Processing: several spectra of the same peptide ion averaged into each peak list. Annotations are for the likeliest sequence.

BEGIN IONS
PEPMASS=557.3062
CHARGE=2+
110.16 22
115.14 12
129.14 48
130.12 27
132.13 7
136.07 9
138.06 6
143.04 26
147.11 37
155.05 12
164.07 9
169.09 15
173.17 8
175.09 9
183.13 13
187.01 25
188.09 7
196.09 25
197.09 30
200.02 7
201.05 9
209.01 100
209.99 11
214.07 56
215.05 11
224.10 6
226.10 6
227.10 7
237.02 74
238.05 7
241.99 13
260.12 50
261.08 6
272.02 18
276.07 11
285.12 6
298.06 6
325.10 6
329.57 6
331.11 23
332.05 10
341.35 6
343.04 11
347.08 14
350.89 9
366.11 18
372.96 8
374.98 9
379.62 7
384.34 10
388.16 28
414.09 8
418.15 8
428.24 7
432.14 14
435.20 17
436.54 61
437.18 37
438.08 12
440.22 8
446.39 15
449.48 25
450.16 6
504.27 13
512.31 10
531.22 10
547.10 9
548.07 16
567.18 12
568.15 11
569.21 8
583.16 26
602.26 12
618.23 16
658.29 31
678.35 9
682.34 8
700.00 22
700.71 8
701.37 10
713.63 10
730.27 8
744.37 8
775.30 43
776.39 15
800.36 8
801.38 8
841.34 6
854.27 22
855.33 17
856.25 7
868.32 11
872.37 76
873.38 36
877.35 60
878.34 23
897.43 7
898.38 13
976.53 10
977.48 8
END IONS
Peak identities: {"y_1": 147.11, "y_2": 260.12, "y_3": 374.98, "y_4": 432.14, "y_5": 531.22, "y_6": 602.26, "y_7": 730.27, "y_8": 877.35, "y_9": 976.53, "b_2": 237.02, "b_4": 512.31, "b_5": 583.16, "b_6": 682.34, "b_8": 854.27, "y_4-H2O": 414.09, "b_3-H2O": 366.11, "a_2": 209.01, "y_8 iso1": 878.34}
Candidates:
- HVFQAVGDIK 0.99
PTMs: none | Bonds covered: 9 of 9 | Order taken from the database: none

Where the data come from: Sampled organism(s): Zea mays. Fragmentation used: HCD. Fragment m/z values are accurate only to about 0.5.